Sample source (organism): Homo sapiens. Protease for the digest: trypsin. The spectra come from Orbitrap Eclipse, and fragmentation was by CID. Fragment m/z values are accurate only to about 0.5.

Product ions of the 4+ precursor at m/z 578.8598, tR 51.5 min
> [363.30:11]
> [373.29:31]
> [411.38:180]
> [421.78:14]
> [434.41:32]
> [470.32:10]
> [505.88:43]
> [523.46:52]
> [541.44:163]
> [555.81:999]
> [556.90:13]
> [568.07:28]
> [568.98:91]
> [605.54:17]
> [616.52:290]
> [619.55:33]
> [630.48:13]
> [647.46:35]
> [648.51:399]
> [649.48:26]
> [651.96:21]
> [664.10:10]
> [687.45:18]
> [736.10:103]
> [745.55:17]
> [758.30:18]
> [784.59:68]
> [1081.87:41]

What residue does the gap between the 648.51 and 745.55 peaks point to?
The spacing comes out at 97.04. That corresponds to proline (P), residue mass 97.05.

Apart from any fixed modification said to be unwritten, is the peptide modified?
Yep: a TMTpro tag on the N-terminus, a TMTpro tag on K11 and a TMTpro tag on K14.

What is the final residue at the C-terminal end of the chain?
K (lysine).

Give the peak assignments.
y(3) (605.54); y(5)++ (568.07); y(6)++ (616.52); y(7)++ (651.96); y(9)++ (736.10); y(10)++ (784.59); y(10)+++ (523.46); y(11)+++ (555.81); b(3) (648.51); b(4) (745.55); b(7)++ (505.88); b(8) (1081.87); b(8)++ (541.44); b(3) isotope (649.48)

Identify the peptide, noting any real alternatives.
(tmtpro)-ETLPPPAAPPK(tmtpro)PGK(tmtpro)
How sure: secure
Could also be: none

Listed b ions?
b3, b4, b7 and b8.

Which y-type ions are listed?
y3, y5, y6, y7, y9, y10 and y11.

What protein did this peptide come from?
Ras-associated and pleckstrin homology domains-containing protein 1 (RAPH1, Q70E73), residues 1016 to 1029.